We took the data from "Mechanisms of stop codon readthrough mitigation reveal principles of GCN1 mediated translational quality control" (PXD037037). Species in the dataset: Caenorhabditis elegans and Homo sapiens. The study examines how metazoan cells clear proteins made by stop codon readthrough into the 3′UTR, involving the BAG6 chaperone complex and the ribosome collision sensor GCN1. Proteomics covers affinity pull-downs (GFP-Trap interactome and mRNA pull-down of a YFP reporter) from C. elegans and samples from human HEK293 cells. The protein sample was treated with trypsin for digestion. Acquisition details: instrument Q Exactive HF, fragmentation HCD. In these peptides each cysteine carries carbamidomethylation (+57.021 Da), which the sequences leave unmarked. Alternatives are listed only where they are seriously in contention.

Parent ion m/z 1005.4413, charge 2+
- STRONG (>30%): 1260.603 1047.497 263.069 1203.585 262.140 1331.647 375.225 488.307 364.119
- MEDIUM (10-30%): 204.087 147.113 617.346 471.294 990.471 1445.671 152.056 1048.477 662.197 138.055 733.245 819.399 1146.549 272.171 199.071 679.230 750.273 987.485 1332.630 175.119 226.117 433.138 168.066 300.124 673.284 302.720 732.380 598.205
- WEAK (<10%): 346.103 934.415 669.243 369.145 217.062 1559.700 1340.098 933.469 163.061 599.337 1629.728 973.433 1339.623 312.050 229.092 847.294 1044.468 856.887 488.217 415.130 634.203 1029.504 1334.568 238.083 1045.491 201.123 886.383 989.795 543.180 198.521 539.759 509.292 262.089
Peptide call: M[+15.9949]DTSNNAGGVGGNSDELLDK [confident]
Mods: oxidation on M1
Elemental formula: C78H128N24O36S
Calculated monoisotopic mass: 2008.8644 Da
Precursor error: +1.8 ppm
Share of listed intensity explained: 67%
Backbone bonds with an ion: 18 of 19
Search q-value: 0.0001
Species: Caenorhabditis elegans
Precursor neutral mass: 2008.868 Da
Residues the ladder does not order: M1-D2
Peak assignments: 147.113 y1, 199.071 b2-CH4SO, 229.092 internal NN, 262.140 y2, 263.069 b2, 346.103 b3-H2O, 364.119 b3, 375.225 y3, 433.138 b4-H2O, 488.307 y4, 599.337 y5-H2O, 617.346 y5, 662.197 b6-NH3, 679.230 b6, 732.380 y6, 733.245 b7-NH3, 750.273 b7, 819.399 y7, 847.294 b9-NH3, 933.469 y8, 973.433 y9-NH3, 990.471 y9, 1029.504 y10-H2O, 1047.497 y10, 1146.549 y11, 1203.585 y12, 1260.603 y13, 1331.647 y14, 1445.671 y15, 1559.700 y16, 1629.728 y17-NH3